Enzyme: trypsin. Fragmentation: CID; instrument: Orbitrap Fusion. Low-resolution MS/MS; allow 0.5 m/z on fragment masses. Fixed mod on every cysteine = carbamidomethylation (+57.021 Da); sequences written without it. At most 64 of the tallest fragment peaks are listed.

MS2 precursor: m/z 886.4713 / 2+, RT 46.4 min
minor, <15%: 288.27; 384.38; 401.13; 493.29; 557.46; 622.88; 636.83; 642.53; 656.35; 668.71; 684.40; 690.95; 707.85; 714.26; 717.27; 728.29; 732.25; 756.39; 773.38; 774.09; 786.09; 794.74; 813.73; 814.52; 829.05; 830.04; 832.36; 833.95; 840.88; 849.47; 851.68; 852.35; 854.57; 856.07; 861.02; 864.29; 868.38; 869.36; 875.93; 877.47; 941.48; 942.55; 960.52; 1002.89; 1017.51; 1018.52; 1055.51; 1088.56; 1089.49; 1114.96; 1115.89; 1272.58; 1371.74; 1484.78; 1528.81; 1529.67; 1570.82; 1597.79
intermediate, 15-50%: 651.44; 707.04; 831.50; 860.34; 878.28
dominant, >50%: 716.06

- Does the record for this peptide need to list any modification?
  No reportable modification.

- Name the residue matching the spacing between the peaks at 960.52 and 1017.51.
  Gap of 56.99 observed, consistent with residue mass 57.02 for glycine (G).

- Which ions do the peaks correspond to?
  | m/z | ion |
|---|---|
| 288.27 | y2 |
| 557.46 | y5 |
| 831.50 | y7 |
| 960.52 | y8 |
| 1017.51 | y9 |
| 1088.56 | y10 |
| 622.88 | y11^2 |
| 651.44 | y12^2 |
| 716.06 | y13^2 |
| 773.38 | y14^2 |
| 830.04 | y15^2 |
| 684.40 | b6 |
| 941.48 | b9 |
| 1055.51 | b10 |
| 1272.58 | b12 |
| 1371.74 | b13 |
| 1484.78 | b14 |
| 1597.79 | b15 |
| 707.04 | y13-H2O^2 |
| 1528.81 | y14-NH3 |
| 656.35 | a6 |
| 877.47 | precursor-H2O^2 |
| 878.28 | precursor-NH3^2 |
| 832.36 | y7 isotope |
| 1018.52 | y9 isotope |
| 1089.49 | y10 isotope |
| 1529.67 | y14-NH3 isotope |

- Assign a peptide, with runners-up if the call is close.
  LLDEGRAGENCGVLLR
Reliability: near certain

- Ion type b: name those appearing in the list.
  b6, b9, b10, b12, b13, b14 and b15.

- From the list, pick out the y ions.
  y2, y5, y7, y8, y9, y10, y11, y12, y13, y14 and y15.